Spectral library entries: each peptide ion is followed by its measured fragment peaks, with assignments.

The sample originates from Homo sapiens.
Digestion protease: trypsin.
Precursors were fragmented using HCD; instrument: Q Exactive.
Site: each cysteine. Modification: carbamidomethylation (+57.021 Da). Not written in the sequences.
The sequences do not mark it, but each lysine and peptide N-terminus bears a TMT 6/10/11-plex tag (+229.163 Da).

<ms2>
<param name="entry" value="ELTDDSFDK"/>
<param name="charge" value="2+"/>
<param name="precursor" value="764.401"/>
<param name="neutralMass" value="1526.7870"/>
<mz_array>120.081 133.586 136.076 138.055 153.971 155.081 173.149 175.119 176.160 186.153 186.533 188.160 193.043 204.503 204.731 230.170 248.181 301.208 331.217 333.352 355.887 358.182 359.212 363.721 375.273 376.276 388.519 444.299 450.973 462.573 469.962 472.296 472.811 491.302 512.401 528.279 562.790 573.343 635.955 638.368 688.370 725.402 749.913 755.895 803.398 808.231 840.430 917.493 1056.502 1120.781 1152.525 1169.587 1280.609 1295.228 1355.661 1369.671 1370.662 1372.670 1373.664 1522.984</mz_array>
<intensity_array>2.5 1.8 1.6 2.7 1.5 3.0 5.1 3.5 1.9 5.8 2.1 3.6 2.1 1.7 1.7 100.0 18.0 2.7 22.6 3.3 2.1 2.2 47.5 2.7 2.5 56.3 2.2 5.3 2.6 2.9 2.5 20.5 2.4 9.3 3.1 5.1 3.4 5.2 2.7 4.1 22.9 28.0 2.9 3.1 25.9 2.9 14.6 3.2 5.5 2.9 19.0 10.4 3.3 2.9 9.2 3.9 17.5 13.5 30.1 3.4</intensity_array>
<label>"imm. F" "" "" "" "" "" "" "" "" "" "" "" "" "" "" "cleaved tag" "" "" "a1" "" "" "" "b1" "" "" "y1" "" "a2" "" "" "" "b2" "" "y2" "" "" "" "b3" "" "y3" "b4" "y4" "" "" "b5" "" "y5" "" "y7" "" "b8" "y8" "" "" "" "" "" "" "" ""</label>
</ms2>
Certainty: very strong